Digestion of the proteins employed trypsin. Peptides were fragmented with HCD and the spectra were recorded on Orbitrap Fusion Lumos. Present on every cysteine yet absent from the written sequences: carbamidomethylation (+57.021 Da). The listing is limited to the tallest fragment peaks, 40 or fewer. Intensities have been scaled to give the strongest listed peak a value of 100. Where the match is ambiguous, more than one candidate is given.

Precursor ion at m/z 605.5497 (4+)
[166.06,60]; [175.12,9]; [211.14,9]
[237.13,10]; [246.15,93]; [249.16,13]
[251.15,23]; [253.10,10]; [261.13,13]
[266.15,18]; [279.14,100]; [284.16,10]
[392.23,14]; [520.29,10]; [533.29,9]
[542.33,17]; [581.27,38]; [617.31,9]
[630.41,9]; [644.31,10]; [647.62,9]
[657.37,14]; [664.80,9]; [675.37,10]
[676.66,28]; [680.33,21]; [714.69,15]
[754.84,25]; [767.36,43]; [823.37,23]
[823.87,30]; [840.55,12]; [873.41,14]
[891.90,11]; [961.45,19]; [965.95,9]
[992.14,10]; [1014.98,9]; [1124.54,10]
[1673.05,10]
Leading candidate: (+27.99)-HLLPSVVHYQQQGHSVGYDAR
Match probability: 0.85
Other candidates: none of these [0.15]
Monoisotopic mass: 2418.1829 Da; Intensity explained: 79%; Measured neutral mass: 2418.170 Da; Residues the ladder does not order: S5-V6, Y9-Q12, G13-H14, G17-D19
Explained peaks: 175.12 y1, 246.15 y2, 581.27 y5, 680.33 y6, 767.36 y7, 961.45 y9, 754.84 y13^2+, 823.37 y14^2+, 965.95 y17^2+, 644.31 y17^3+, 676.66 y18^3+, 166.06 b1, 279.14 b2, 392.23 b3, 675.37 b6, 664.80 y12-NH3^2+, 261.13 b2-H2O, 657.37 b6-H2O, 251.15 a2, 211.14 internal LP, 237.13 internal VH, 266.15 internal PSV-H2O, 284.16 internal PSV, 520.29 internal PSVVH, 823.87 y14^2+ isotope